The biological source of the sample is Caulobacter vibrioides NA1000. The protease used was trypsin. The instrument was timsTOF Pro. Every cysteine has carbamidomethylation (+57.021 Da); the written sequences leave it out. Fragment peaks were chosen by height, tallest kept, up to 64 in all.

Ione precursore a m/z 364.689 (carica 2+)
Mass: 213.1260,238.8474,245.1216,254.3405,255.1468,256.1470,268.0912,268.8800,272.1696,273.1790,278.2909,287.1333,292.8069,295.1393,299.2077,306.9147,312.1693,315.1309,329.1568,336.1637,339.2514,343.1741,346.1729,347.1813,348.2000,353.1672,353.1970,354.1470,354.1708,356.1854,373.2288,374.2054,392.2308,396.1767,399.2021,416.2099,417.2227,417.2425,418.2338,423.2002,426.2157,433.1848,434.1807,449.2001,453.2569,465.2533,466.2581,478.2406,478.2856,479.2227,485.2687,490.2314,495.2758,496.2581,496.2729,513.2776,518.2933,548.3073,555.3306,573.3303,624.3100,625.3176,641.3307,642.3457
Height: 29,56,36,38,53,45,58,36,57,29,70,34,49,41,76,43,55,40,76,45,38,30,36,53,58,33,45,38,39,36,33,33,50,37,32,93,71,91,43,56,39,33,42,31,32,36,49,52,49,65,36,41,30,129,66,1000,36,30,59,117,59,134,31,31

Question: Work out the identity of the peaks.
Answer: {"y2-NH3": 255.1468, "y2": 272.1696, "b3-H2O": 295.1393, "y3-NH3": 312.1693, "y4-NH3": 399.2021, "y5-H2O": 495.2758, "y5-NH3": 496.2581, "y5": 513.2776, "y6-NH3": 624.3100, "y6": 641.3307}

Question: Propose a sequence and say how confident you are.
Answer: SQPSGPR (good, 90%)

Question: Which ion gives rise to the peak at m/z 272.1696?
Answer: At m/z 272.1696: y2, corresponding to the last 2 residues (PR), charge 1+.